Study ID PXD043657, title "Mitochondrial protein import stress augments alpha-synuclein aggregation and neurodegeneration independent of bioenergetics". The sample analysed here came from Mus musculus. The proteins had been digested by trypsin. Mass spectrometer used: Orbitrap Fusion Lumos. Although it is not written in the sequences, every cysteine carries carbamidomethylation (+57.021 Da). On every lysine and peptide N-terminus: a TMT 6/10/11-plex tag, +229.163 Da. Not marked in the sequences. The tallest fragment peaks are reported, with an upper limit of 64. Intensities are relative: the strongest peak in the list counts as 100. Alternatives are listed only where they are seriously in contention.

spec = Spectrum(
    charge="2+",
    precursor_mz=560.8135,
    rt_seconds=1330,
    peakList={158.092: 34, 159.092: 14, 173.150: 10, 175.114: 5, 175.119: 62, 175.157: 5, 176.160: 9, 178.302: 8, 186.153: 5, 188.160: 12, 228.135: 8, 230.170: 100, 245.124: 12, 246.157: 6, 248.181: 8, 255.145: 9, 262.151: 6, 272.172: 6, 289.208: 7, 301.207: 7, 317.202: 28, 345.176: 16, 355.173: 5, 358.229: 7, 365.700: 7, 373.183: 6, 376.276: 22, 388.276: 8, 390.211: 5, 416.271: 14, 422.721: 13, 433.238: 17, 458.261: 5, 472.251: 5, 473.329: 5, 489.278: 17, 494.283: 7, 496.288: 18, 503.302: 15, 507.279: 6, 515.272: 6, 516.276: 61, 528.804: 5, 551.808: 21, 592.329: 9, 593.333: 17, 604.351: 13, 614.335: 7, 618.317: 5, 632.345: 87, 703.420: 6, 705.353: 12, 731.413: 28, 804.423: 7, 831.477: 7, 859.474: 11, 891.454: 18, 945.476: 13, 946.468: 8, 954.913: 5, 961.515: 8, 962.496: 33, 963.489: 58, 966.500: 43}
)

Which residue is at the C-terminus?
Arginine (R)

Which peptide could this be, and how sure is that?
  SVSEVQSR: 99%

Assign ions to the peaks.
- 158.092: y1-NH3
- 175.119: y1
- 230.170: whole tag
- 245.124: y2-NH3
- 262.151: y2
- 289.208: a1
- 317.202: b1
- 373.183: y3-NH3
- 388.276: a2
- 390.211: y3
- 416.271: b2
- 472.251: y4-NH3
- 489.278: y4
- 503.302: b3
- 551.808: precursor-H2O 2+
- 604.351: a4
- 614.335: b4-H2O
- 618.317: y5
- 632.345: b4
- 703.420: a5
- 705.353: y6
- 731.413: b5
- 804.423: y7
- 831.477: a6
- 859.474: b6

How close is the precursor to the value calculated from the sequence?
Calculated m/z: 560.8116; error: +3.3 ppm.

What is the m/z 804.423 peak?
m/z 804.423: y7, the last 7 residues (VSEVQSR), charge 1+.